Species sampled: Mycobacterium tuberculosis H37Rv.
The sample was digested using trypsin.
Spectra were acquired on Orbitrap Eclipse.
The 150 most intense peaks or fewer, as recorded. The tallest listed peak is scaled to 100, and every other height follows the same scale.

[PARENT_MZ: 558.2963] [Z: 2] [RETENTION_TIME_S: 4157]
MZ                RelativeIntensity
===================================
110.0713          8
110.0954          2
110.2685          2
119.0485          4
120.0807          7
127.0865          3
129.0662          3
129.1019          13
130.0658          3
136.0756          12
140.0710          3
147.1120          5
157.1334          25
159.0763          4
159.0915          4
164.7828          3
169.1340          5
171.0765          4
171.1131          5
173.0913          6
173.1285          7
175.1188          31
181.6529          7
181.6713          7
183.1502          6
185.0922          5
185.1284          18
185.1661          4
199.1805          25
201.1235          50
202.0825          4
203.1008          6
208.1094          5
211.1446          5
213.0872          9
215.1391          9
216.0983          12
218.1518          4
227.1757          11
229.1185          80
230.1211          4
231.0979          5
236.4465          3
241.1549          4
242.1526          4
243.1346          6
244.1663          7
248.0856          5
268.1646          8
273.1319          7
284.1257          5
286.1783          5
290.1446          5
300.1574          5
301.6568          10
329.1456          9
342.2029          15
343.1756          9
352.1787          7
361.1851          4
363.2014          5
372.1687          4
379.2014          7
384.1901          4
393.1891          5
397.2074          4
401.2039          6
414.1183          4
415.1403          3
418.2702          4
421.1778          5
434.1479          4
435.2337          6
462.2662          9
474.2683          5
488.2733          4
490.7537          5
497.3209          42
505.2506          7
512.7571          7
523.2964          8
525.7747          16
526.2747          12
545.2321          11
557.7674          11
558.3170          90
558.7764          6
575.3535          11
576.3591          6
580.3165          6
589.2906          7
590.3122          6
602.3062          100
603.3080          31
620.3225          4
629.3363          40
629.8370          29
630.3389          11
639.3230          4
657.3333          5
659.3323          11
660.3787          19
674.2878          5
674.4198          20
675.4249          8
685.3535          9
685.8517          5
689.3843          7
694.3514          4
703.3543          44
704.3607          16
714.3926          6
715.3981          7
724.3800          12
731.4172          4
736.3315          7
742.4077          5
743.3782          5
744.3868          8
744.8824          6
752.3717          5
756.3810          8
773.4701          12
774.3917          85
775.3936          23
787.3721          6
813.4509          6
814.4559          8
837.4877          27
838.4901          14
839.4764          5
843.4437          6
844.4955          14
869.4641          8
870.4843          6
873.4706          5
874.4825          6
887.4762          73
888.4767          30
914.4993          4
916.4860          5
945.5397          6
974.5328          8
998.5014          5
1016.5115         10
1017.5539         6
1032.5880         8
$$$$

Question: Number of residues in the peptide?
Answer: Residues: 10.

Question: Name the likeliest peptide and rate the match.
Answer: VEIATPGSWR
Posterior probability: 99%

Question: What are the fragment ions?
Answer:
175.1188,y1
505.2506,y4
602.3062,y5
301.6568,y5^2
703.3543,y6
352.1787,y6^2
774.3917,y7
887.4762,y8
1016.5115,y9
229.1185,b2
342.2029,b3
343.1756,y6-H2O^2
756.3810,y7-H2O
869.4641,y8-H2O
435.2337,y8-H2O^2
998.5014,y9-H2O
201.1235,a2
157.1334,int(IA-CO)
173.0913,int(AT)
185.1284,int(IA)
215.1391,int(EI-CO)
243.1346,int(EI)
268.1646,int(IAT-H2O)
286.1783,int(IAT)
159.0915,imm. W
230.1211,b2 iso1
603.3080,y5 iso1
704.3607,y6 iso1
775.3936,y7 iso1
888.4767,y8 iso1